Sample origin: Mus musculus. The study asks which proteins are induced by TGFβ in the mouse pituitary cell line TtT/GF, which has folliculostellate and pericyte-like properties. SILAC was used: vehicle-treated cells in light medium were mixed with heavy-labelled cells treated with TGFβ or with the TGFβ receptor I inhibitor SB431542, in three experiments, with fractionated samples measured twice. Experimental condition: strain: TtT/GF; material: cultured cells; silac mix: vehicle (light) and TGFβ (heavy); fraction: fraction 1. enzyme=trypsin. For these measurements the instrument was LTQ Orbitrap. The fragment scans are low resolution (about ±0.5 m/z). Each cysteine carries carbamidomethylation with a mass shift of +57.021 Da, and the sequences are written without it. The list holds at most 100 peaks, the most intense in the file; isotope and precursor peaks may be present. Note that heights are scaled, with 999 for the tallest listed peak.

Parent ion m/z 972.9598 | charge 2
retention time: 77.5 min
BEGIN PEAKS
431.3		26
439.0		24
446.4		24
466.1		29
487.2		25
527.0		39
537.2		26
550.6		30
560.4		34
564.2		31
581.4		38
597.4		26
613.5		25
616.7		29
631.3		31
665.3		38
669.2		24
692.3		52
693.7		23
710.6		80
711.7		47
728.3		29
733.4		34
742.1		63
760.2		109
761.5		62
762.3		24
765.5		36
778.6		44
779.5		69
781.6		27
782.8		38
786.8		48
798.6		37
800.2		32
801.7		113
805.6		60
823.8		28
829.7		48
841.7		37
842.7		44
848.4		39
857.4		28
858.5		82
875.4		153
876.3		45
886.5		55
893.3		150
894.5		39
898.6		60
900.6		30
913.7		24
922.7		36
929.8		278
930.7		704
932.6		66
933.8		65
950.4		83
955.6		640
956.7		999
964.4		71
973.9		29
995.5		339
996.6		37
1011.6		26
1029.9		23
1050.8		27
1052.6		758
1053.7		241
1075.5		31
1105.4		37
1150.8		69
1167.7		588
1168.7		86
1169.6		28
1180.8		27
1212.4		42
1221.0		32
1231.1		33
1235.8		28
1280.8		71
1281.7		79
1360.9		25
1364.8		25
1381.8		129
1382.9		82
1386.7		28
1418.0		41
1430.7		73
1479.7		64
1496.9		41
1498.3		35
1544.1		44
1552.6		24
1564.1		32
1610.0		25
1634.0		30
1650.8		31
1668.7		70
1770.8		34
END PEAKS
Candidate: FGMLDTIDGPGMEDTALR[+6.0201], 0.99
Modifications: a heavy SILAC label on R18 | Elemental formula: C76[13C]6H131N21O29S2 | Monoisotopic mass: 1943.9064 Da | Precursor mass error: -0.7 ppm | Matched intensity: 37% | Backbone bonds with an ion: 9 of 17 | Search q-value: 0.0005 | Observed mass: 1943.905 Da | Order not fixed by the main ion series: F1-L4, G11-M12, D14-R18
Peak annotations: b4-H2O (431.3), y5 (581.4), b6 (665.3), y6 (710.6), y6 iso1 (711.7), b7 (778.6), b8-H2O (875.4), b8-H2O iso1 (876.3), b8 (893.3), b8 iso1 (894.5), y8 (898.6), b9-H2O (932.6), b9 (950.4), y9 (995.5), y9 iso1 (996.6), y10 (1052.6), y10 iso1 (1053.7), y11 (1167.7), y11 iso1 (1168.7), b12 (1235.8), y12 (1280.8), y13 (1381.8), y13 iso1 (1382.9), y14 (1496.9)